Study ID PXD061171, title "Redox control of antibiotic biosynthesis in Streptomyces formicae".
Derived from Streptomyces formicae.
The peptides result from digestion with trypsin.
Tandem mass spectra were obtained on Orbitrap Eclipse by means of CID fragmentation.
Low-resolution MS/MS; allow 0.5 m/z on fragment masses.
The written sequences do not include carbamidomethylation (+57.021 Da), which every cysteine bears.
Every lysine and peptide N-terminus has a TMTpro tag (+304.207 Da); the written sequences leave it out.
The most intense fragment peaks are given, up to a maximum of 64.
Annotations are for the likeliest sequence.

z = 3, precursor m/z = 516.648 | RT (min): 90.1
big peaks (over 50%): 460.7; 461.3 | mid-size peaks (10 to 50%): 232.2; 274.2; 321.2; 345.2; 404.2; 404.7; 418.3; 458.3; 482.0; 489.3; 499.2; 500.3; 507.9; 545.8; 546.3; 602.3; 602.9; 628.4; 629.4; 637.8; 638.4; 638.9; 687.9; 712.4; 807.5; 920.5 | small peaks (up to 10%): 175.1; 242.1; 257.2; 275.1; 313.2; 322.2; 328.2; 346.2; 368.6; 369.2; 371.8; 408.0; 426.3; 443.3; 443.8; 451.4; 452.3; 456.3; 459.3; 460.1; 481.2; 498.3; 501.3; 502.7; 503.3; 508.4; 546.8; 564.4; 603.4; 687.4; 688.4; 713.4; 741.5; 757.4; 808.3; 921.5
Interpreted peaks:
y1: 175.1
y2-NH3: 257.2
y2: 274.2
y3-NH3: 328.2
y3: 345.2
b6(2+): 404.2
y4: 458.3
y4 M+1: 459.3
b7(2+): 460.7
b2-H2O: 489.3
y5-NH3: 498.3
b8-H2O(2+): 508.4
b9(2+): 546.3
b10(2+): 602.3
y6: 628.4
b11(2+): 637.8
b12(2+): 687.9
y7: 741.5
b6: 807.5
b6 M+1: 808.3
b7: 920.5
b7 M+1: 921.5
Match: MATAGAIIGLAVR
Reliability: 90%
Modifications: only the fixed ones
Calculated mass: 1546.9190 Da
Residues the ladder does not order: M1-A6, I8-G9